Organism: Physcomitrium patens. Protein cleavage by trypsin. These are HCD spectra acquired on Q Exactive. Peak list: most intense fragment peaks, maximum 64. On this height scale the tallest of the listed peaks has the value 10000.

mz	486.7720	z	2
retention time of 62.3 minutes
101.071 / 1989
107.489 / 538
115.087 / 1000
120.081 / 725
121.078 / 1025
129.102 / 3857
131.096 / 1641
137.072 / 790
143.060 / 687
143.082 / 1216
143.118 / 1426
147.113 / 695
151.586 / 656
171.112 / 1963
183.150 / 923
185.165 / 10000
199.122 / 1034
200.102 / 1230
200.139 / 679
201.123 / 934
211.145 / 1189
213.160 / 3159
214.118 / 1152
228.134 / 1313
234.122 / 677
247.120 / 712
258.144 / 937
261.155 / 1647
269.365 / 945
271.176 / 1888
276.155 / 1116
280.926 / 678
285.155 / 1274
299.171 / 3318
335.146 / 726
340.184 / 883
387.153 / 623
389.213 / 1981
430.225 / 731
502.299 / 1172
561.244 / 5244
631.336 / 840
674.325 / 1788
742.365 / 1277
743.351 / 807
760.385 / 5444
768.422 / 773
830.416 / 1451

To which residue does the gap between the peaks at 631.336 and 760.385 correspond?
The match is glutamate (E): gap 129.049, residue mass 129.043.

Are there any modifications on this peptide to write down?
No modifications to list.

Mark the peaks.
129.102: y1-H2O, 147.113: y1, 185.165: a2, 213.160: b2, 261.155: y2, 389.213: y4, 430.225: y8^2, 502.299: y5, 631.336: y6, 742.365: y7-H2O, 743.351: y7-NH3, 760.385: y7

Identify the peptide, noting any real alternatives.
1. LVEEIGANK 0.99

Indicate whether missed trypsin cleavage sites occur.
The peptide contains none.

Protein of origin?
monodehydroascorbate reductase (NADH) (Mdhar3, Q2I826), residues 154 to 162.

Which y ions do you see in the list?
y1, y2, y4, y5, y6, y7 and y8.